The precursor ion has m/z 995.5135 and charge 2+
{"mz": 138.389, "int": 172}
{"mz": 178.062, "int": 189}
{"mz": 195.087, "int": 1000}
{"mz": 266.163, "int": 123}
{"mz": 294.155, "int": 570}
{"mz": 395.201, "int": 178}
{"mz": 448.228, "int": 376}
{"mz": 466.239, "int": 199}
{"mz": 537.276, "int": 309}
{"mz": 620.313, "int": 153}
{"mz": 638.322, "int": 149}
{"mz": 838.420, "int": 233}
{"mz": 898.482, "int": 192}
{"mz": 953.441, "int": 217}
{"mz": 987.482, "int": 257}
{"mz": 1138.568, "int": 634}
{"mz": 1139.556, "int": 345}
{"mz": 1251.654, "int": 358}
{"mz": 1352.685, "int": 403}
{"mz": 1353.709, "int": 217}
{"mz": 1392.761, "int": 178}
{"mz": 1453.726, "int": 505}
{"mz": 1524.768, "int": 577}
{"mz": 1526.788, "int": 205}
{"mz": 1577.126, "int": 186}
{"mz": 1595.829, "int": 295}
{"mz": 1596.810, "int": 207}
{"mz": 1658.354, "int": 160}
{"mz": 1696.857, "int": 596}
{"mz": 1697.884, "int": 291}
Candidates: {"GHVTAATTLGKDIC[Carbamidomethyl]YNLR": "99%"}
Modified residues: carbamidomethylation on C14
Calculated mass: 1989.0102 Da
Error: +1.1 ppm
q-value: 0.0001
Observed mass: 1989.012 Da
Order not fixed by the main ion series: G1-H2, G10-K11, I13-R18
Peak identities: 838.42 is y6 | 953.44 is y7 | 1138.57 is y9 | 1251.65 is y10 | 1352.69 is y11 | 1453.73 is y12 | 1524.77 is y13 | 1595.83 is y14 | 1696.86 is y15 | 898.48 is y16²⁺ | 195.09 is b2 | 294.16 is b3 | 395.20 is b4 | 466.24 is b5 | 537.28 is b6 | 638.32 is b7 | 448.23 is b5-H2O | 620.31 is b7-H2O | 266.16 is a3

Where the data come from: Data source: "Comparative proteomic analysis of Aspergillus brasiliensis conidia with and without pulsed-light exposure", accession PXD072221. The material is from Aspergillus brasiliensis CBS 101740. Sample details: strain: CBS 101740; material: conidia; treatment: untreated control; dose: 0 J/cm2. Proteolysis: trypsin. Data acquired on Q Exactive HF.